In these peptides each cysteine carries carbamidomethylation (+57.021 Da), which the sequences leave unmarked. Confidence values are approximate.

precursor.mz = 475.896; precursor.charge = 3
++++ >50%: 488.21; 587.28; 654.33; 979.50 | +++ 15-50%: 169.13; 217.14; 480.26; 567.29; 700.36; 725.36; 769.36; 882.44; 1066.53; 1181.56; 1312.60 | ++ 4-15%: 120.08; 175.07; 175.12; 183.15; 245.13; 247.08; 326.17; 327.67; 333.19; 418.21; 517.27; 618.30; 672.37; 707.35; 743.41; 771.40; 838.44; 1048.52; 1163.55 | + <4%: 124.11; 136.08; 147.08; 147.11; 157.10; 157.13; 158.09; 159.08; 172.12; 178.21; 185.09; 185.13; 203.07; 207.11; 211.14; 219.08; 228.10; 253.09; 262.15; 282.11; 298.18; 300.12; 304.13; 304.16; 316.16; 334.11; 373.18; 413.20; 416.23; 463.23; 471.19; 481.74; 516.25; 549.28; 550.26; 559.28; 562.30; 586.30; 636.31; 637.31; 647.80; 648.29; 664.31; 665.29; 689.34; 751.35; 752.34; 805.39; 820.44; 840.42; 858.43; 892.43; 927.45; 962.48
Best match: IMDSPLDHVNER (0.99)
Elemental formula: C59H96N18O21S
Cleavages seen: 11 of 11
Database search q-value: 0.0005
Protein's organism: Trichoplusia ni
Order taken from the database: none
Peak labels: y1 175.12, y2 304.16, y3 418.21, y4 517.27, y5 654.33, y5(2+) 327.67, y6 769.36, y7 882.44, y8 979.50, y9 1066.53, y10 1181.56, y11 1312.60, b2 245.13, y1-NH3 158.09, y5-NH3 637.31, y6-H2O 751.35, y6-NH3 752.34, y8-NH3 962.48, y8-NH3(2+) 481.74, y9-H2O 1048.52, y10-H2O 1163.55, y11-H2O(2+) 647.80, y11-NH3(2+) 648.29, a2 217.14, int SP-CO 157.10, int DS-CO 175.07, int PL-CO 183.15, int SP 185.09, int DS 203.07, int PL 211.14, int MD-CO 219.08, int MD 247.08, int DH 253.09, int DSP-H2O 282.11, int SPL 298.18, int DSP 300.12, int PLD 326.17, int MDS 334.11, int DSPL 413.20, int PLDH 463.23, int PLDHV 562.30

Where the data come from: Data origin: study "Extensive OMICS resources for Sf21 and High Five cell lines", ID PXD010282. The study's record names Spodoptera frugiperda and Trichoplusia ni. Conditions of this sample: strain: High Five; material: cells; extract: tryptic peptides, high pH reversed-phase prefractionated; method: MaxQuant Andromeda peak list, HCD FTMS. Digest: trypsin. The peak lists were processed by MaxQuant, which moves fragments of known charge to their 1+ m/z.